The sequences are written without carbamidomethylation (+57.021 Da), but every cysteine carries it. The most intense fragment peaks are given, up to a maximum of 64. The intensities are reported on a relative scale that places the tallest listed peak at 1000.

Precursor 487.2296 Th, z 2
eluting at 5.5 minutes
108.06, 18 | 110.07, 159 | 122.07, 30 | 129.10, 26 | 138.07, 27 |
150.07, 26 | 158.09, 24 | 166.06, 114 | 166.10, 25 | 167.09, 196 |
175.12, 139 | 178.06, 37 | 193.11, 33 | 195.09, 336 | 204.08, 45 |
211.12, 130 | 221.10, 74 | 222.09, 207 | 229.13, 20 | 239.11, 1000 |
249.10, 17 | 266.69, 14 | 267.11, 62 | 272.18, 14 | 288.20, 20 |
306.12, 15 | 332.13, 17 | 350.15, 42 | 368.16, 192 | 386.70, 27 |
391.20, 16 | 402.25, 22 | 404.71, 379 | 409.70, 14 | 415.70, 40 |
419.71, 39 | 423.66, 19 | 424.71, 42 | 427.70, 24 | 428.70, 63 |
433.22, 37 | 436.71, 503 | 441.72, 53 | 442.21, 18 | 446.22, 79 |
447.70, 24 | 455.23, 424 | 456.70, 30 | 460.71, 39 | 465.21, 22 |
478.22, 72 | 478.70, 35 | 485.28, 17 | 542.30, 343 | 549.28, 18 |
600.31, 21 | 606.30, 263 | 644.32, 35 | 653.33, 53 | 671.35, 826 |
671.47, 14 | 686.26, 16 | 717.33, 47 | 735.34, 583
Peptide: THEGM[+15.9949]NLR 99%
Molecular formula: C38H64N14O14S
Theoretical neutral mass: 972.4447 Da
Precursor mass error: -0.1 ppm
Matched intensity: 74%
Bonds covered: 7 of 7
Protein: Guanosine nucleotide diphosphate dissociation inhibitor (AXG93_4620s1770, A0A176VYM0)
Order not shown by the fragments: none
Assignments: 175.12 [y1+], 288.20 [y2+], 402.25 [y3+], 549.28 [y4+], 606.30 [y5+], 735.34 [y6+], 436.71 [y7++], 239.11 [b2+], 368.16 [b3+], 686.26 [b6+], 158.09 [y1-NH3+], 485.28 [y4-CH4SO+], 542.30 [y5-CH4SO+], 671.35 [y6-CH4SO+], 717.33 [y6-H2O+], 404.71 [y7-CH4SO++], 427.70 [y7-H2O++], 221.10 [b2-H2O+], 350.15 [b3-H2O+], 211.12 [a2+], 455.23 [p-CH4SO++], 478.22 [p-H2O++], 249.10 [internal HE-H2O], 267.11 [internal HE], 110.07 [Imm-H]

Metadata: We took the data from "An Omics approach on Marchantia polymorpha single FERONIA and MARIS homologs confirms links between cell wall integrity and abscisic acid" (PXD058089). Sample: Marchantia polymorpha. Proteolysis was carried out with trypsin. Precursors were fragmented using HCD; instrument: Q Exactive Plus.